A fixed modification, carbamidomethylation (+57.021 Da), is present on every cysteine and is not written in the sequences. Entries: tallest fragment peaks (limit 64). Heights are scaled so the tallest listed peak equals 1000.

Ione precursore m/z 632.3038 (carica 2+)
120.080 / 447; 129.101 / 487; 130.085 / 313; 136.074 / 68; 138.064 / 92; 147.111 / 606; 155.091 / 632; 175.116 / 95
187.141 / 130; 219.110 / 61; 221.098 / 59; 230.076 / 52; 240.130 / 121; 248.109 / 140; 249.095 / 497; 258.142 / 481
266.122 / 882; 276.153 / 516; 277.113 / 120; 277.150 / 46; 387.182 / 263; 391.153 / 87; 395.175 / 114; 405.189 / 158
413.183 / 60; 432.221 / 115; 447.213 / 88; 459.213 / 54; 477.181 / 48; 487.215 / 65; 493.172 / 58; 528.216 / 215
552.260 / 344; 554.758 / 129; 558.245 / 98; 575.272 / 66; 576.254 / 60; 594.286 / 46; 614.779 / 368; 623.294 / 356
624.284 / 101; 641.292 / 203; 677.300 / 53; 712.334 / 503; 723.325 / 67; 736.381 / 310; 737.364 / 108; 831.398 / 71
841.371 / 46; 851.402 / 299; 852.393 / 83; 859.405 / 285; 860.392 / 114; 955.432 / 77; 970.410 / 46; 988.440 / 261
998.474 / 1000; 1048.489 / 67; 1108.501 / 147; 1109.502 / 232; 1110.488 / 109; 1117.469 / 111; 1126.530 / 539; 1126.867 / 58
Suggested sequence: HQFDLAFEEK
Posterior probability: 0.99
Alternative assignments: nothing close
Modified residues: none
Formula: C58H82N14O18
Precursor mass error: -0.1 ppm
Share of listed intensity explained: 72%
Marked peaks:
120.080 / 447 immonium F; 129.101 / 487 y1-18; 130.085 / 313 y1-17; 136.074 / 68 none; 138.064 / 92 none; 147.111 / 606 y1; 155.091 / 632 none; 175.116 / 95 none
187.141 / 130 none; 219.110 / 61 internal AF; 221.098 / 59 none; 230.076 / 52 none; 240.130 / 121 none; 248.109 / 140 b2-18; 249.095 / 497 b2-17; 258.142 / 481 y2-18
266.122 / 882 b2; 276.153 / 516 y2; 277.113 / 120 internal FE; 277.150 / 46 none; 387.182 / 263 y3-18; 391.153 / 87 none; 395.175 / 114 b3-18; 405.189 / 158 y3
413.183 / 60 none; 432.221 / 115 none; 447.213 / 88 none; 459.213 / 54 none; 477.181 / 48 none; 487.215 / 65 none; 493.172 / 58 none; 528.216 / 215 b4
552.260 / 344 y4; 554.758 / 129 y9-18(2+); 558.245 / 98 none; 575.272 / 66 none; 576.254 / 60 none; 594.286 / 46 none; 614.779 / 368 none; 623.294 / 356 y5
624.284 / 101 none; 641.292 / 203 b5; 677.300 / 53 none; 712.334 / 503 b6; 723.325 / 67 none; 736.381 / 310 y6; 737.364 / 108 none; 831.398 / 71 none
841.371 / 46 none; 851.402 / 299 y7; 852.393 / 83 none; 859.405 / 285 b7; 860.392 / 114 none; 955.432 / 77 none; 970.410 / 46 none; 988.440 / 261 b8
998.474 / 1000 y8; 1048.489 / 67 none; 1108.501 / 147 none; 1109.502 / 232 y9-17; 1110.488 / 109 none; 1117.469 / 111 none; 1126.530 / 539 y9; 1126.867 / 58 none

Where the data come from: Proteins were proteolysed with trypsin. Measured on Orbitrap Exploris 480 (HCD).